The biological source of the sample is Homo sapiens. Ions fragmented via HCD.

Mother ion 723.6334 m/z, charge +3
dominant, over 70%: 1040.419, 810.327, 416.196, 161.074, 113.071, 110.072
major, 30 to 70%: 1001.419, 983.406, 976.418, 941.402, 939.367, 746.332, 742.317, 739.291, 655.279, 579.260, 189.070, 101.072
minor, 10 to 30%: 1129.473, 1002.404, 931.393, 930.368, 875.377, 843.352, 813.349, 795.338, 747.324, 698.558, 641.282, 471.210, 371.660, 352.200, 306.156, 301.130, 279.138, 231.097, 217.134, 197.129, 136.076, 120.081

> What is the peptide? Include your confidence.
GMPAHFSDSAQTEAC[Carbamidomethyl]YHM[Oxidation]L 99%

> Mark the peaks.
y6+ (810.327) | imm H (110.072) | y8+ (1040.419) | a2+ (161.074) | y3+ (416.196) | y5+ (739.291) | b10+ (1001.419) | y4+ (579.260) | y7+ (939.367) | y8-CH4SO+ (976.418) | imm Q (101.072) | internal PAHFSD (655.279) | b10-H2O+ (983.406) | y6-CH4SO+ (746.332) | b2+ (189.070) | y7-CH4SO+ (875.377) | b9+ (930.368) | y2+ (279.138) | b11+ (1129.473) | b8+ (843.352) | internal PAH (306.156) | y3-CH4SO+ (352.200) | imm Y (136.076) | internal TE (231.097) | internal YH (301.130) | b6+ (641.282) | imm F (120.081)